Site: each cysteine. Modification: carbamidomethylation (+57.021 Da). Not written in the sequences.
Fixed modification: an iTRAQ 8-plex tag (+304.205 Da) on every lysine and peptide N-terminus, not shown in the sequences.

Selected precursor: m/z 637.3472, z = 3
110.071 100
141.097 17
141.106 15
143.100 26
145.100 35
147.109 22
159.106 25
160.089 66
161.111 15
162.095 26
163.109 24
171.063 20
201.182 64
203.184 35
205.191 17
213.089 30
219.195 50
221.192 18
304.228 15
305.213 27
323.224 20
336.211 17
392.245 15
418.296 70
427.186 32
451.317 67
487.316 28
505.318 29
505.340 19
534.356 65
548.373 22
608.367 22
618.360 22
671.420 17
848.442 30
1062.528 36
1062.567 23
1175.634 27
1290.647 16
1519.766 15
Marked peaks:
  451.317 y1
  418.296 b1
  848.442 b5
  1062.528 b7
  1175.634 b8
  534.356 y2-CH4SO
  487.316 b2-H2O
  618.360 b3-H2O
  608.367 a3
  110.071 imm. H
  305.213 cleaved tag
Hits:
1) ISMPDVDLHM[Oxidation]K (near certain, 99%)
Modified residues: oxidation on M10
Elemental formula: C69[13C]14H140N20[15N]2O24S2
Theoretical neutral mass: 1909.0263 Da
Mass error: -3.4 ppm
Intensity explained: 40%
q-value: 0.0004
From protein: AHNAK nucleoprotein (Ahnak, E9Q616)
Protein positions: 945-955
Organism: Mus musculus
Measured neutral mass: 1909.020 Da
Residues whose order the peaks leave open: S2-D5, V6-D7, H9-M10

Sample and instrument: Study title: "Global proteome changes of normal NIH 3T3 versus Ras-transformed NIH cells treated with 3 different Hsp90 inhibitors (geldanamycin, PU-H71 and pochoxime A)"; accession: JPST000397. The material is from Mus musculus. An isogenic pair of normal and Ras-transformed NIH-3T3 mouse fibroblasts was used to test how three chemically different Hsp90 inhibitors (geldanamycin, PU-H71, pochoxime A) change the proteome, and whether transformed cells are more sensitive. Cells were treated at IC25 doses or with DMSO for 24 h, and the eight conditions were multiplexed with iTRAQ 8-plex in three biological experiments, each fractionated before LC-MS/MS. Proteins were subjected to digestion with trypsin. Which instrument? TripleTOF 5600.